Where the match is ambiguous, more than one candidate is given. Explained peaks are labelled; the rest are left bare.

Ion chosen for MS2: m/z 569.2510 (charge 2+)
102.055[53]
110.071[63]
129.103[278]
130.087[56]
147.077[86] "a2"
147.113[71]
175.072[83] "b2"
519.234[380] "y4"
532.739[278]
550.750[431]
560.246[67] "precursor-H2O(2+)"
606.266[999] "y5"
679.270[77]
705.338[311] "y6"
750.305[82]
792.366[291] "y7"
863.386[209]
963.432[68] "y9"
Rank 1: SSGNSVSPC(cam)SR [near certain]
Mods: carbamidomethylation on C9; Molecular formula: C42H72N16O19S; Calculated monoisotopic mass: 1136.4880 Da; Bonds covered: 5 of 10; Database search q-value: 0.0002; Organism: Toxoplasma gondii; Neutral mass: 1136.487 Da; Residues the ladder does not order: G3-N4, P8-R11

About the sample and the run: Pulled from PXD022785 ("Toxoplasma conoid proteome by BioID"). The sample analysed here came from Toxoplasma gondii RH. The sample: strain: RH Δku80 TATi; material: tachyzoites; treatment: biotin; dose: 150 µM; time: 24 h; medium: ED1 medium in human foreskin fibroblasts; extract: streptavidin pulldown. Digested with trypsin. Acquired on Q Exactive.